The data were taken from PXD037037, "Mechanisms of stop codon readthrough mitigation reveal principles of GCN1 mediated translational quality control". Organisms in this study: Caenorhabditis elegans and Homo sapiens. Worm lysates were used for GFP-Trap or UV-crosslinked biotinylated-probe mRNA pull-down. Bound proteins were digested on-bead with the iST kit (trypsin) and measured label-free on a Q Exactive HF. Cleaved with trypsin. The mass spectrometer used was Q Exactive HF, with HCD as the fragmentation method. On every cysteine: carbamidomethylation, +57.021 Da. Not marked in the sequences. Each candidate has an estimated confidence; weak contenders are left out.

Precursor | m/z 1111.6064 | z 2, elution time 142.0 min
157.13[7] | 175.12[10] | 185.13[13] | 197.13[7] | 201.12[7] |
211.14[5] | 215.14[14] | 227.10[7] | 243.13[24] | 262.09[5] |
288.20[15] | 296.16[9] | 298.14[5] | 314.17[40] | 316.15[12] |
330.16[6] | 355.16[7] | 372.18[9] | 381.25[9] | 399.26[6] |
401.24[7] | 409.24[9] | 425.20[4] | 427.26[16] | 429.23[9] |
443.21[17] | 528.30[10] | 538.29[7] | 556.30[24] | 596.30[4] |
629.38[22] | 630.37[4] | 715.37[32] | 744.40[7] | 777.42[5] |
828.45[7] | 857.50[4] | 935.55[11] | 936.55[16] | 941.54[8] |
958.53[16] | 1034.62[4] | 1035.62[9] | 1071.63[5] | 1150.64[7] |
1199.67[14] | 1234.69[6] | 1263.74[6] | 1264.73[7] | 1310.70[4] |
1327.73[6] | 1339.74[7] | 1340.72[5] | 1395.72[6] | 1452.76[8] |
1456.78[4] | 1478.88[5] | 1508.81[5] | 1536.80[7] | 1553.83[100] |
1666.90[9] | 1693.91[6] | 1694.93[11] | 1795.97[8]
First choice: EIAIEIPEQGAITIDNVQLR [0.99]
PTMs: none; Formula: C97H164N26O33; Explained intensity: 62%; Neutral mass: 2221.198 Da; Stretches of unproven order: E1-I2, G10-A11, T13-I14, N16-Q18
Assigned peaks:
157.13[7] <internal IA-CO> | 175.12[10] <y1+> | 185.13[13] <internal IA> | 197.13[7] <none> | 201.12[7] <none> |
211.14[5] <internal IP> | 215.14[14] <a2+> | 227.10[7] <internal PE> | 243.13[24] <b2+> | 262.09[5] <none> |
288.20[15] <y2+> | 296.16[9] <b3-H2O+> | 298.14[5] <none> | 314.17[40] <b3+> | 316.15[12] <none> |
330.16[6] <internal TID> | 355.16[7] <internal PEQ> | 372.18[9] <none> | 381.25[9] <none> | 399.26[6] <a4+> |
401.24[7] <none> | 409.24[9] <b4-H2O+> | 425.20[4] <none> | 427.26[16] <b4+> | 429.23[9] <none> |
443.21[17] <none> | 528.30[10] <a5+> | 538.29[7] <b5-H2O+> | 556.30[24] <b5+> | 596.30[4] <internal PEQGAI> |
629.38[22] <y5+> | 630.37[4] <none> | 715.37[32] <none> | 744.40[7] <y6+> | 777.42[5] <y14++> |
828.45[7] <none> | 857.50[4] <none> | 935.55[11] <none> | 936.55[16] <none> | 941.54[8] <none> |
958.53[16] <y8+> | 1034.62[4] <none> | 1035.62[9] <none> | 1071.63[5] <y9+> | 1150.64[7] <none> |
1199.67[14] <y11+> | 1234.69[6] <none> | 1263.74[6] <none> | 1264.73[7] <none> | 1310.70[4] <y12-NH3+> |
1327.73[6] <y12+> | 1339.74[7] <none> | 1340.72[5] <none> | 1395.72[6] <none> | 1452.76[8] <none> |
1456.78[4] <y13+> | 1478.88[5] <none> | 1508.81[5] <none> | 1536.80[7] <y14-NH3+> | 1553.83[100] <y14+> |
1666.90[9] <y15+> | 1693.91[6] <none> | 1694.93[11] <none> | 1795.97[8] <y16+>